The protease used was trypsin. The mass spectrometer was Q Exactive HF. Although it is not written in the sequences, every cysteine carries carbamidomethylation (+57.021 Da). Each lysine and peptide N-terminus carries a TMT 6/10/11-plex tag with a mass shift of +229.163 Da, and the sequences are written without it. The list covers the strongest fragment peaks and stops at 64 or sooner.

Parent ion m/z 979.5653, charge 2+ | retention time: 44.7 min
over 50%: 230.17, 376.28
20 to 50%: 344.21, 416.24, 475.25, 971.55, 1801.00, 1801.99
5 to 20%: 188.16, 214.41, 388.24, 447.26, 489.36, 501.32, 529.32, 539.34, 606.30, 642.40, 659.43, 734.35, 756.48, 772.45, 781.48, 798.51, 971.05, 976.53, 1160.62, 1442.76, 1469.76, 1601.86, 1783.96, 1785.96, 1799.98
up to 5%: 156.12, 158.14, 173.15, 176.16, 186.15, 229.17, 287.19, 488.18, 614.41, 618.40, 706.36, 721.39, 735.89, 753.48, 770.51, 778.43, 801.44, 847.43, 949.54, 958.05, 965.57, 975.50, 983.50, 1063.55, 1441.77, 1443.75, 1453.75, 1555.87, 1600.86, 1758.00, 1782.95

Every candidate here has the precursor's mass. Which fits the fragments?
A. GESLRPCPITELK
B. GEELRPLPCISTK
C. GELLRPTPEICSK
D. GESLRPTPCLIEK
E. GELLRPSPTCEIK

Answer: E

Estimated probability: 0.99
Peaks accounted for: [(376.28, "y(1)"), (489.36, "y(2)"), (618.40, "y(3)"), (778.43, "y(4)"), (976.53, "y(6)"), (1160.62, "y(8)"), (287.19, "b(1)"), (416.24, "b(2)"), (529.32, "b(3)"), (642.40, "b(4)"), (798.51, "b(5)"), (1469.76, "b(11)"), (781.48, "b(5)-NH3"), (965.57, "b(7)-NH3"), (388.24, "a(2)"), (501.32, "a(3)"), (614.41, "a(4)"), (770.51, "a(5)"), (1441.77, "a(11)"), (971.05, "prec-NH3²⁺"), (488.18, "int PTCE"), (230.17, "intact tag")]